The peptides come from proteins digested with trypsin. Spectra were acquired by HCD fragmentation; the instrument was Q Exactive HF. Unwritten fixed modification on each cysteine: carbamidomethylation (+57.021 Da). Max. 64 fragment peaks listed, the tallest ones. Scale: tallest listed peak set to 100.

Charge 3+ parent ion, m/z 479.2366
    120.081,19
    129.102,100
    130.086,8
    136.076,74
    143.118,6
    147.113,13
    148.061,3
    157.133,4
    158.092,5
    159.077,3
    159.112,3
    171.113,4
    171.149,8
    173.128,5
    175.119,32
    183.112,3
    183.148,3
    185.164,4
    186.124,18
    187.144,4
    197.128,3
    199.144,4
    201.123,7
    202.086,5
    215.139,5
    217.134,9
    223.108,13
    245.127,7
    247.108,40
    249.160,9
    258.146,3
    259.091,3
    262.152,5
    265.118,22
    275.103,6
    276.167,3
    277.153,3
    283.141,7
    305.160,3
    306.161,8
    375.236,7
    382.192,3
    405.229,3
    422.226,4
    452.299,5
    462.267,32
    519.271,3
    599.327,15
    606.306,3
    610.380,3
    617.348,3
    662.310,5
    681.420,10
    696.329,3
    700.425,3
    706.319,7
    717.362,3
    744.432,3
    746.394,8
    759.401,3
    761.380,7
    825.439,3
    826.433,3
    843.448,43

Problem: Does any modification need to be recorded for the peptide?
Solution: No, there is none to report.

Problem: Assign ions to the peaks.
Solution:
- y1, 175.119
- y2, 262.152
- y3, 375.236
- y4, 462.267
- y5, 599.327
- y6, 746.394
- y7, 843.448
- y7(2+), 422.226
- y1-17, 158.092
- y2-17, 245.127
- y7-18, 825.439
- b2-18, 275.103
- a2, 265.118
- SI-28 internal, 173.128
- SI-18 internal, 183.112
- GK internal, 186.124
- SI internal, 201.123
- imm F, 120.081
- imm Y, 136.076

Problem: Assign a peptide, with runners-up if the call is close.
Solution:
  EYDGKPFHSISR (0.99)

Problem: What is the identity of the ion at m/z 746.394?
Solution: The peak at m/z 746.394 is assigned to y6, which represents the last 6 residues (FHSISR), charge 1+.

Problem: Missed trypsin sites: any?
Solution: No site was missed.